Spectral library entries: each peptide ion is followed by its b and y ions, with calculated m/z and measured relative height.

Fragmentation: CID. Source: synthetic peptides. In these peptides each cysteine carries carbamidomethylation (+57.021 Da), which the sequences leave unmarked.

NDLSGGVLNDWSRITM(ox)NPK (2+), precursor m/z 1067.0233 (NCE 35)
mz 606.292 abund 7 "y5"
mz 643.305 abund 11 "b7"
mz 719.376 abund 4 "y6"
mz 756.389 abund 7 "b8"
mz 852.430 abund 7 "y15^2"
mz 875.477 abund 4 "y7"
mz 895.946 abund 7 "y16^2"
mz 945.444 abund 7 "b17^2"
mz 952.488 abund 100 "y17^2"
mz 962.509 abund 7 "y8"
mz 985.458 abund 19 "b10"
mz 993.971 abund 7 "b18^2"
mz 1010.002 abund 11 "y18^2"
mz 1148.588 abund 41 "y9"
mz 1263.615 abund 7 "y10"
mz 1377.658 abund 11 "y11"
mz 1414.671 abund 11 "b13"
mz 1490.742 abund 11 "y12"
mz 1527.755 abund 15 "b14"
mz 1628.803 abund 11 "b15"
mz 1775.838 abund 7 "b16"
mz 1889.881 abund 19 "b17"

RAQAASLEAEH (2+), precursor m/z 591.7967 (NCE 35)
mz 285.119 abund 4 "y2"
mz 356.156 abund 10 "y3"
mz 414.222 abund 4 "b8^2"
mz 427.241 abund 2 "b4"
mz 449.741 abund 2 "b9^2"
mz 485.199 abund 4 "y4"
mz 498.278 abund 8 "b5"
mz 514.262 abund 1 "b10^2"
mz 585.310 abund 3 "b6"
mz 685.315 abund 3 "y6"
mz 698.394 abund 8 "b7"
mz 756.352 abund 1 "y7"
mz 827.437 abund 32 "b8"
mz 898.474 abund 25 "b9"
mz 1026.485 abund 2 "y10"
mz 1027.517 abund 100 "b10"

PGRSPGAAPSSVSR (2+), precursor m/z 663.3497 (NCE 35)
mz 262.151 abund 3 "y2"
mz 311.183 abund 31 "b3"
mz 312.167 abund 5 "b7^2"
mz 361.219 abund 3 "y3"
mz 398.215 abund 14 "b4"
mz 439.728 abund 5 "b10^2"
mz 448.251 abund 9 "y4"
mz 464.746 abund 7 "y10^2"
mz 483.244 abund 5 "b11^2"
mz 532.778 abund 2 "b12^2"
mz 535.283 abund 9 "y5"
mz 552.289 abund 2 "b6"
mz 576.294 abund 7 "b13^2"
mz 586.313 abund 17 "y12^2"
mz 614.823 abund 5 "y13^2"
mz 623.326 abund 22 "b7"
mz 632.336 abund 36 "y6"
mz 694.363 abund 36 "b8"
mz 703.373 abund 19 "y7"
mz 774.410 abund 7 "y8"
mz 791.416 abund 2 "b9"
mz 831.432 abund 12 "y9"
mz 878.448 abund 5 "b10"
mz 928.485 abund 100 "y10"
mz 965.480 abund 10 "b11"
mz 1015.517 abund 79 "y11"
mz 1064.548 abund 10 "b12"
mz 1151.580 abund 12 "b13"

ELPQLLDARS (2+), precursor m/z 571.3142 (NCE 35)
mz 243.134 abund 2 "b2"
mz 262.151 abund 2 "y2"
mz 333.188 abund 6 "y3"
mz 448.215 abund 22 "y4"
mz 450.251 abund 100 "y8^2"
mz 468.245 abund 1 "b4"
mz 506.793 abund 1 "y9^2"
mz 518.793 abund 19 "b9^2"
mz 561.299 abund 8 "y5"
mz 581.329 abund 1 "b5"
mz 674.383 abund 4 "y6"
mz 694.413 abund 4 "b6"
mz 809.440 abund 2 "b7"
mz 899.495 abund 9 "y8"

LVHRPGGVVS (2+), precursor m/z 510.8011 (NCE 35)
mz 205.118 abund 2 "y2"
mz 213.160 abund 3 "b2"
mz 350.219 abund 7 "b3"
mz 404.725 abund 72 "y8^2"
mz 408.746 abund 21 "b8^2"
mz 454.259 abund 5 "y9^2"
mz 458.280 abund 100 "b9^2"
mz 506.320 abund 3 "b4"
mz 660.394 abund 1 "b6"
mz 671.383 abund 9 "y7"
mz 808.442 abund 13 "y8"
mz 816.484 abund 10 "b8"
mz 915.552 abund 2 "b9"

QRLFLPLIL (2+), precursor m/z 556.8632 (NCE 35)
mz 245.186 abund 11 "y2"
mz 378.232 abund 9 "b6^2"
mz 434.774 abund 59 "b7^2"
mz 455.323 abund 47 "y4"
mz 491.316 abund 100 "b8^2"
mz 545.319 abund 4 "b4"
mz 568.407 abund 5 "y5"
mz 658.404 abund 58 "b5"
mz 868.540 abund 57 "b7"
mz 981.624 abund 6 "b8"

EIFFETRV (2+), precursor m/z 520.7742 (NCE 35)
mz 243.134 abund 18 "b2"
mz 274.187 abund 18 "y2"
mz 326.177 abund 3 "y5^2"
mz 375.235 abund 63 "y3"
mz 390.202 abund 14 "b3"
mz 399.711 abund 64 "y6^2"
mz 456.253 abund 2 "y7^2"
mz 462.235 abund 60 "b7^2"
mz 504.278 abund 100 "y4"
mz 537.271 abund 3 "b4"
mz 651.346 abund 57 "y5"
mz 666.313 abund 5 "b5"
mz 767.361 abund 1 "b6"
mz 798.414 abund 62 "y6"
mz 923.462 abund 8 "b7"

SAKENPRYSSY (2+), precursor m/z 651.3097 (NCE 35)
mz 269.113 abund 5 "y2"
mz 287.171 abund 4 "b3"
mz 392.209 abund 1 "b7^2"
mz 416.214 abund 20 "b4"
mz 473.741 abund 2 "b8^2"
mz 508.228 abund 3 "y8^2"
mz 517.257 abund 6 "b9^2"
mz 519.209 abund 2 "y4"
mz 530.257 abund 15 "b5"
mz 560.773 abund 13 "b10^2"
mz 572.275 abund 100 "y9^2"
mz 607.794 abund 12 "y10^2"
mz 627.310 abund 2 "b6"
mz 675.310 abund 3 "y5"
mz 772.362 abund 54 "y6"
mz 783.411 abund 5 "b7"
mz 886.405 abund 54 "y7"
mz 946.474 abund 3 "b8"
mz 1015.448 abund 51 "y8"
mz 1033.506 abund 2 "b9"
mz 1143.543 abund 4 "y9"

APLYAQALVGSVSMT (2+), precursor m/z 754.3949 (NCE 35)
mz 251.106 abund 4 "y2"
mz 282.181 abund 2 "b3"
mz 338.138 abund 7 "y3"
mz 437.206 abund 5 "y4"
mz 445.245 abund 7 "b4"
mz 516.282 abund 9 "b5"
mz 524.238 abund 5 "y5"
mz 581.260 abund 60 "y6"
mz 644.340 abund 29 "b6"
mz 680.328 abund 67 "y7"
mz 715.377 abund 26 "b7"
mz 793.412 abund 15 "y8"
mz 828.461 abund 37 "b8"
mz 864.450 abund 10 "y9"
mz 927.530 abund 100 "b9"
mz 984.551 abund 10 "b10"
mz 992.508 abund 9 "y10"
mz 1063.545 abund 15 "y11"
mz 1071.583 abund 10 "b11"
mz 1170.652 abund 26 "b12"
mz 1226.609 abund 5 "y12"
mz 1257.684 abund 12 "b13"
mz 1388.724 abund 2 "b14"

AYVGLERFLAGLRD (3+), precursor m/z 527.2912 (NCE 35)
mz 235.108 abund 22 "b2"
mz 266.148 abund 2 "y5^2"
mz 290.146 abund 2 "y2"
mz 322.690 abund 5 "y6^2"
mz 334.176 abund 12 "b3"
mz 391.198 abund 3 "b4"
mz 395.216 abund 7 "b7^2"
mz 396.224 abund 9 "y7^2"
mz 403.230 abund 5 "y3"
mz 460.251 abund 41 "y4"
mz 468.751 abund 10 "b8^2"
mz 474.275 abund 7 "y8^2"
mz 504.282 abund 11 "b5"
mz 531.289 abund 23 "y5"
mz 538.796 abund 14 "y9^2"
mz 560.811 abund 26 "b10^2"
mz 589.322 abund 8 "b11^2"
mz 595.338 abund 12 "y10^2"
mz 623.849 abund 78 "y11^2"
mz 633.324 abund 2 "b6"
mz 644.373 abund 7 "y6"
mz 645.864 abund 3 "b12^2"
mz 673.383 abund 100 "y12^2"
mz 723.914 abund 8 "b13^2"
mz 754.915 abund 4 "y13^2"
mz 789.425 abund 4 "b7"
mz 791.441 abund 3 "y7"
mz 936.494 abund 8 "b8"
mz 1049.578 abund 1 "b9"

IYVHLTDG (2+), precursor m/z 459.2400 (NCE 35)
mz 191.066 abund 18 "y2"
mz 277.155 abund 32 "b2"
mz 292.114 abund 3 "y3"
mz 405.198 abund 6 "y4"
mz 421.724 abund 50 "b7^2"
mz 513.282 abund 9 "b4"
mz 542.257 abund 9 "y5"
mz 626.366 abund 9 "b5"
mz 641.325 abund 100 "y6"
mz 727.414 abund 32 "b6"
mz 804.389 abund 26 "y7"
mz 842.441 abund 3 "b7"

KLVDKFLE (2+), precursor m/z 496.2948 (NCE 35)
mz 148.060 abund 5 "y1"
mz 242.186 abund 10 "b2"
mz 261.145 abund 21 "y2"
mz 268.658 abund 3 "y4^2"
mz 326.171 abund 3 "y5^2"
mz 341.255 abund 11 "b3"
mz 366.226 abund 5 "b6^2"
mz 375.705 abund 2 "y6^2"
mz 408.213 abund 7 "y3"
mz 422.768 abund 76 "b7^2"
mz 432.247 abund 9 "y7^2"
mz 456.282 abund 25 "b4"
mz 536.308 abund 20 "y4"
mz 584.377 abund 20 "b5"
mz 651.335 abund 33 "y5"
mz 731.445 abund 16 "b6"
mz 750.403 abund 95 "y6"
mz 844.529 abund 32 "b7"
mz 863.487 abund 100 "y7"